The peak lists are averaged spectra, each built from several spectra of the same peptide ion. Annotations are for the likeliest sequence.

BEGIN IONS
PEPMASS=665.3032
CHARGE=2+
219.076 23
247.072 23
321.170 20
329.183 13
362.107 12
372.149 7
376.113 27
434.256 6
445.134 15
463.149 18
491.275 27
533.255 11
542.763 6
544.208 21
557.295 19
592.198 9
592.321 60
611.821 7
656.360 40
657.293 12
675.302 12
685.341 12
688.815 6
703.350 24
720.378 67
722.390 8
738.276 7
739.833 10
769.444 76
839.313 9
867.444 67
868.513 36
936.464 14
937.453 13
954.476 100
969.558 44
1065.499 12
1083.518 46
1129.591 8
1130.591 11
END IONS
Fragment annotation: 321.170 = y3 | 434.256 = y4 | 491.275 = y5 | 592.321 = y6 | 720.378 = y7 | 867.444 = y8 | 954.476 = y9 | 1083.518 = y10 | 247.072 = b2 | 376.113 = b3 | 463.149 = b4 | 738.276 = b6 | 839.313 = b7 | 703.350 = y7-NH3 | 936.464 = y9-H2O | 937.453 = y9-NH3 | 1065.499 = y10-H2O | 533.255 = y10-H2O++ | 445.134 = b4-H2O | 592.198 = b5-H2O | 219.076 = a2
Ranked matches:
1. DMESFQTGLSSK - firm
Modified residues: none; Molecular formula: C55H88N14O22S; Monoisotopic mass: 1328.5918 Da; Explained intensity: 62%; Bonds covered: 8 of 11

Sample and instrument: In terms of species, the sample is from Zea mays. The method of fragmentation was CID.